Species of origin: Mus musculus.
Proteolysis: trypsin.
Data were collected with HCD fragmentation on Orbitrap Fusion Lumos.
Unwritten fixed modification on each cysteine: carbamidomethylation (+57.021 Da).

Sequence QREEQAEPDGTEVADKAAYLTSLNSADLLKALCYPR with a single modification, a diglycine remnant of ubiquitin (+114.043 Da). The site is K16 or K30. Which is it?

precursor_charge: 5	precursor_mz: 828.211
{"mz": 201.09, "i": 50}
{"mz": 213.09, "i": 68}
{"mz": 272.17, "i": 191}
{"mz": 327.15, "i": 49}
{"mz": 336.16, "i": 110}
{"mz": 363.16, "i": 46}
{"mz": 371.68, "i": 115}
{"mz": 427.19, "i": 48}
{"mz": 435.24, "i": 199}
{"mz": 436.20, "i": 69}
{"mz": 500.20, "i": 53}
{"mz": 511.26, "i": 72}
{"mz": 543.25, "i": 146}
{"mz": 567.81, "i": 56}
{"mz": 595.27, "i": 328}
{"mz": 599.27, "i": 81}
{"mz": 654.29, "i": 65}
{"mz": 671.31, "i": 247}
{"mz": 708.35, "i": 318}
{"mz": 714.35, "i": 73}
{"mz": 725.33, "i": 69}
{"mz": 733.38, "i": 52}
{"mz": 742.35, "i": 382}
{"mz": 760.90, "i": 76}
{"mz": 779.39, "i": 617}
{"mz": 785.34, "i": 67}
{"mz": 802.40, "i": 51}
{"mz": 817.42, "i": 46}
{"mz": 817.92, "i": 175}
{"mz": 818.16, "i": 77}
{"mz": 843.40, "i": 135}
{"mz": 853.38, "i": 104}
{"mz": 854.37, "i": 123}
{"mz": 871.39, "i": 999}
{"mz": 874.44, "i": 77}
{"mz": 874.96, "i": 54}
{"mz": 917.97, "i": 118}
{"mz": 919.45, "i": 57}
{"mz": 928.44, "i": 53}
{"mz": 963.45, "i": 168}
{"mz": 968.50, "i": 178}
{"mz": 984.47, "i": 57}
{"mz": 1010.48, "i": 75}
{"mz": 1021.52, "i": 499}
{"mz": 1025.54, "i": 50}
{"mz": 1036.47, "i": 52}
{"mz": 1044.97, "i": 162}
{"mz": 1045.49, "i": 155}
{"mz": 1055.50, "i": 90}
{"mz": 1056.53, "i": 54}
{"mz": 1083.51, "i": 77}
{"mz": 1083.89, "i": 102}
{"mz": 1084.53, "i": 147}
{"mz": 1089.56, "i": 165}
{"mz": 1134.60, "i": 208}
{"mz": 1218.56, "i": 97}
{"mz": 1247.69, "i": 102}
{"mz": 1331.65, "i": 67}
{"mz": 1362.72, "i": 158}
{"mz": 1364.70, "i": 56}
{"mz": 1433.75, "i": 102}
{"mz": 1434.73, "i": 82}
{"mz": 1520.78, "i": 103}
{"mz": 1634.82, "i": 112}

The observation of y(16)(2+) at 968.50, y(7) at 1021.52 and y(8) at 1134.60 is consistent with K30 and inconsistent with K16. The site of modification is K30; the peptide is QREEQAEPDGTEVADKAAYLTSLNSADLLK[GG]ALCYPR.

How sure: 99%
Peak labels: 871.39 -> b(7), 779.39 -> y(6), 1021.52 -> y(7), 742.35 -> b(6), 595.27 -> y(4), 708.35 -> y(5), 671.31 -> b(5), 1134.60 -> y(8), 435.24 -> y(3), 272.17 -> y(2), 968.50 -> y(16)(2+), 817.92 -> y(13)(2+), 963.45 -> b(18)(2+), 1089.56 -> y(29)(3+), 1044.97 -> b(19)(2+), 1362.72 -> y(10), 543.25 -> b(4), 843.40 -> a(7), 854.37 -> b(7)-NH3, 917.97 -> y(15)(2+), 371.68 -> b(6)(2+), 1634.82 -> y(13), 336.16 -> b(5)(2+), 853.38 -> b(7)-H2O, 1520.78 -> y(12), 1433.75 -> y(11), 1247.69 -> y(9), 760.90 -> y(12)(2+), 714.35 -> a(6), 511.26 -> y(7)(2+), 725.33 -> b(6)-NH3, 436.20 -> b(7)(2+), 213.09 -> int(PD), 654.29 -> b(5)-NH3, 567.81 -> y(8)(2+), 500.20 -> int(PDGTE), 1036.47 -> b(19)-NH3(2+), 201.09 -> int(AE), 327.15 -> b(5)-H2O(2+), 427.19 -> b(7)-H2O(2+), 363.16 -> b(6)-NH3(2+)